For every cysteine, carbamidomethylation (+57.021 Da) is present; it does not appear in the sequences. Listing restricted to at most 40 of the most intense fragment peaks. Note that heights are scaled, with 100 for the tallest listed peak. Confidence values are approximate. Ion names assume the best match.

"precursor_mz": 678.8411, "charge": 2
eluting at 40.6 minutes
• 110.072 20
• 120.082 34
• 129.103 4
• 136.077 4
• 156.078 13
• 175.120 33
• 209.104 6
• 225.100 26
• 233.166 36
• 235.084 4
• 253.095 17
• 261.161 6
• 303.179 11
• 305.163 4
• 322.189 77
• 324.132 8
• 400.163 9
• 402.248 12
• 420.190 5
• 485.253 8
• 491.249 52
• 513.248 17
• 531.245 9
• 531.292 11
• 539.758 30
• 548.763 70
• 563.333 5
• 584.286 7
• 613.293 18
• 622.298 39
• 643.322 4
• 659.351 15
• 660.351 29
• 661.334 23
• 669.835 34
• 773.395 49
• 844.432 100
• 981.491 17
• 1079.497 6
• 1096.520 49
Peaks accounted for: Imm-H at 110.072, Imm-F at 120.082, y1 at 175.120, internal HA at 209.104, internal N[+0.9840]H-CO at 225.100, a2 at 233.166, internal N[+0.9840]H at 253.095, b2 at 261.161, y2 at 303.179, internal N[+0.9840]HA at 324.132, internal FN[+0.9840]H at 400.163, y3 at 402.248, a4 at 485.253, y8 2+ at 491.249, b4 at 513.248, y4 at 531.292, y9-H2O 2+ at 539.758, y9 2+ at 548.763, b5 at 584.286, y10-H2O 2+ at 613.293, y10 2+ at 622.298, y5 at 659.351, p-H2O 2+ at 669.835, y6 at 773.395, y7 at 844.432, y8 at 981.491, y9-NH3 at 1079.497, y9 at 1096.520
First choice: LFN[+0.9840]HANQEVQR
ID confidence: almost certain
Modifications: deamidation on N3 | Molecular formula: C58H89N19O19 | Calculated mass: 1355.6582 Da | Mass error: +6.9 ppm | Share of listed intensity explained: 80% | Cleavages seen: 10 of 10 | Species: Homo sapiens | Precursor neutral mass: 1355.668 Da

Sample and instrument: Sample organism: Homo sapiens. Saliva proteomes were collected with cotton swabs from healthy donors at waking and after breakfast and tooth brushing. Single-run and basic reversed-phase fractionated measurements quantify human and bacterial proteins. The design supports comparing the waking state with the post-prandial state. Sample conditions: material: saliva; clinical group: healthy; fraction: 8. The digest was prepared with trypsin. Peptides were fragmented with HCD.